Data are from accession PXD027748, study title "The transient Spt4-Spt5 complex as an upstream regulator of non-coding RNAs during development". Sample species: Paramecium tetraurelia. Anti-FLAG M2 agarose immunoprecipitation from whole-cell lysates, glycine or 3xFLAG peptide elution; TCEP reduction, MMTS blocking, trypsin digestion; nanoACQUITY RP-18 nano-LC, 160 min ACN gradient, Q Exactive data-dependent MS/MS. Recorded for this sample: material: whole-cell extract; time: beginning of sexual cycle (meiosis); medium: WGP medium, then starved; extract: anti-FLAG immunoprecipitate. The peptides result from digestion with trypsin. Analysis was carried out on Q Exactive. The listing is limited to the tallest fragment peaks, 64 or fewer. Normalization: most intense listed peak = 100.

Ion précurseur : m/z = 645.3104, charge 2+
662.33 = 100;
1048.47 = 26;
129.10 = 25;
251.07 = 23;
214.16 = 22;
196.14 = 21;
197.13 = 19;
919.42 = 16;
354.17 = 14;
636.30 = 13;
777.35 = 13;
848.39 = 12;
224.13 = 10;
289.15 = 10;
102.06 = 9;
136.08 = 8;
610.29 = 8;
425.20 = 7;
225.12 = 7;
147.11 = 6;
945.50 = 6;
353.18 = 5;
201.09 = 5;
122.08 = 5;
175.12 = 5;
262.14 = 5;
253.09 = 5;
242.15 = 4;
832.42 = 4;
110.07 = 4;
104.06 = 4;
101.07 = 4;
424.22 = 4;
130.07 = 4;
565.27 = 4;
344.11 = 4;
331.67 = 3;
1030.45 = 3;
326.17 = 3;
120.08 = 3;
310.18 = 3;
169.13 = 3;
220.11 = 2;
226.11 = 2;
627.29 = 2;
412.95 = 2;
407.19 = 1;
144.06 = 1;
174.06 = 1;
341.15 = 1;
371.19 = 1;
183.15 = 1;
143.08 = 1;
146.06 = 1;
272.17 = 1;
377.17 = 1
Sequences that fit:
1) QIEAADPFENR - 0.99
Elemental formula: C55H84N16O20
Theoretical neutral mass: 1288.6048 Da
Cleavages seen: 7 of 10
Labelled peaks:
m/z 101.07: a1
m/z 102.06: immonium E
m/z 120.08: immonium F
m/z 175.12: y1
m/z 201.09: int. EA
m/z 214.16: a2
m/z 225.12: b2-NH3
m/z 242.15: b2
m/z 331.67: y5++
m/z 353.18: b3-H2O
m/z 354.17: b3-NH3
m/z 371.19: b3
m/z 424.22: b4-H2O
m/z 425.20: b4-NH3
m/z 565.27: y4
m/z 610.29: b6-H2O
m/z 636.30: prec-H2O++
m/z 662.33: y5
m/z 777.35: y6
m/z 848.39: y7
m/z 919.42: y8
m/z 1030.45: y9-H2O
m/z 1048.47: y9